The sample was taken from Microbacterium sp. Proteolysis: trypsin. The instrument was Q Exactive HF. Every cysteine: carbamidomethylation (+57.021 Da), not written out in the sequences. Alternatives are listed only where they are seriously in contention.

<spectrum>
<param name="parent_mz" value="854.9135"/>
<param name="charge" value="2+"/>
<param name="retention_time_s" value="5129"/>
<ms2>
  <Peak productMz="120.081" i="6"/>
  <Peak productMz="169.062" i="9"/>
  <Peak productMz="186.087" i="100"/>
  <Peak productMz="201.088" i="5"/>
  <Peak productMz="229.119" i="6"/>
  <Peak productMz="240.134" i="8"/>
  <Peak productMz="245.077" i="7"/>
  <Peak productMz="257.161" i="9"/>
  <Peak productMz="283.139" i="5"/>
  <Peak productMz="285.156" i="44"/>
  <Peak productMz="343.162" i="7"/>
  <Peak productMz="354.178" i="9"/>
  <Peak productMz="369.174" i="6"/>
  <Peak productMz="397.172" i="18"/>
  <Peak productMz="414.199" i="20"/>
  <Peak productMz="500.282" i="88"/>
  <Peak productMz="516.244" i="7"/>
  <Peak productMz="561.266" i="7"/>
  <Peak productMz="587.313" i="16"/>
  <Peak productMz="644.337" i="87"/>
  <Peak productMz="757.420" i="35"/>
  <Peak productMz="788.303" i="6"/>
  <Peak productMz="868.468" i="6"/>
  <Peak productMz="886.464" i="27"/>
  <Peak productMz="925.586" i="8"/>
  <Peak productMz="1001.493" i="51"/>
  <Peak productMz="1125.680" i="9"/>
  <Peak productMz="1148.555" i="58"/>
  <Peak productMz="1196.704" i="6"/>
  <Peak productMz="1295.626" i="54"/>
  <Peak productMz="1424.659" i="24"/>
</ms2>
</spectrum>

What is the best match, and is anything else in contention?
ANVEFFDEIGSPGGAAK
Assignment confidence: 0.99

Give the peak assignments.
b(2) = 186.087; y(6) = 500.282; y(8) = 644.337; y(12) = 1148.555; y(13) = 1295.626; y(11) = 1001.493; b(3) = 285.156; y(9) = 757.420; y(10) = 886.464; y(14) = 1424.659; b(4) = 414.199; b(4)-NH3 = 397.172; y(7) = 587.313; b(2)-NH3 = 169.062; a(3) = 257.161; internal-PGGAA = 354.178; b(5) = 561.266; internal-NVE = 343.162; internal-DE = 245.077; internal-VE = 229.119; immonium F = 120.081; internal-PGGA = 283.139